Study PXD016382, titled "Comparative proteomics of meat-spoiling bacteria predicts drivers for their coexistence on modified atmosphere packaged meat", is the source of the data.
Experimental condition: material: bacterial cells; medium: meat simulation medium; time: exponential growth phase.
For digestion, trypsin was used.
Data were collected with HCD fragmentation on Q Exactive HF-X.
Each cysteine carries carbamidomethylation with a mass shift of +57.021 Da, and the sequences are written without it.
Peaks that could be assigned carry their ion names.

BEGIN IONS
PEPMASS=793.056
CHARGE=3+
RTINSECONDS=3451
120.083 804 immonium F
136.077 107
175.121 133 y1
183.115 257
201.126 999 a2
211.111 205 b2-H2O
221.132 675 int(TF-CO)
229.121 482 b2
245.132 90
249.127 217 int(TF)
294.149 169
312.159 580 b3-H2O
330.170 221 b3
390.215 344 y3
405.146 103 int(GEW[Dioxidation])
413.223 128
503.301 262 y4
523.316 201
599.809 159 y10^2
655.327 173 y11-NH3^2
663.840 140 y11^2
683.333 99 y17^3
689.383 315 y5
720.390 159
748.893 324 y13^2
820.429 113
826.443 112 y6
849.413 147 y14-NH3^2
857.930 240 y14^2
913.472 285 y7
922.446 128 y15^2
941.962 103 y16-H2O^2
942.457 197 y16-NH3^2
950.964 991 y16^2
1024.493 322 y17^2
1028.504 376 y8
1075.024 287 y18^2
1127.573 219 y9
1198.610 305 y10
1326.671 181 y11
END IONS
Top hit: EVTFGEW[Dioxidation]GLQAVDSHWITNR
Posterior probability: 90%
Other candidates: n/a
Mods: dioxidation on W7 | Calculated mass: 2376.1135 Da | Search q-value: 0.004 | Residues whose order the peaks leave open: E1-V2, G8-L9, T18-N19